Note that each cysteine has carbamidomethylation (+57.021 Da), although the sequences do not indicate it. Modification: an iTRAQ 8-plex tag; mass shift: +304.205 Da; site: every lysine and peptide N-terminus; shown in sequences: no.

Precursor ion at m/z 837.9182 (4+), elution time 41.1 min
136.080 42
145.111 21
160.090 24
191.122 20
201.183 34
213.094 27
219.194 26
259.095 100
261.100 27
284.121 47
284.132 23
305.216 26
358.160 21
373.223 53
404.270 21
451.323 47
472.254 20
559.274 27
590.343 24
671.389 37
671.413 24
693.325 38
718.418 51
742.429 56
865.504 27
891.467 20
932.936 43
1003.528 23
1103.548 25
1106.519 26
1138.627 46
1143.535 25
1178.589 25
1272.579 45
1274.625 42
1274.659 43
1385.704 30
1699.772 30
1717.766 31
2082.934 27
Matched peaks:
- y1, 451.323
- y3, 671.413
- y4, 742.429
- y8, 1138.627
- y17^2+, 1103.548
- b3, 590.343
- b6, 891.467
- b8, 1143.535
- b9, 1272.579
- b10, 1385.704
- b13, 1717.766
- b14^2+, 932.936
- b16, 2082.934
- b13-18, 1699.772
- PDA internal, 284.121
- DEL internal, 358.160
Sequences that fit:
- GEVVSN(+0.98)HDELMSNFFAQPDALAYGK, strong, 85%
Mods: deamidation on N6
Molecular formula: C135[13C]14H226N36[15N]2O47S
Monoisotopic mass: 3347.6594 Da
Error: -4.7 ppm
Matched intensity: 40%
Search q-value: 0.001
Order not shown by the fragments: G1-V3, V4-N6, H7-D8, M11-N13, F15-A16, P18-L21, Y23-G24

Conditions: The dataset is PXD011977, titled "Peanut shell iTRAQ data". Species of origin: Arachis hypogaea. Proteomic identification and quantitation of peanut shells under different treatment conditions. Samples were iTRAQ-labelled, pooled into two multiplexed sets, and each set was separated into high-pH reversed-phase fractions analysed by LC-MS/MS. Sample conditions: run type: fraction series; material: shell; extract: high-pH reversed-phase peptide fraction; itraq channels: mixed treatment conditions. Digestion of the proteins employed trypsin. Source instrument: TripleTOF 5600.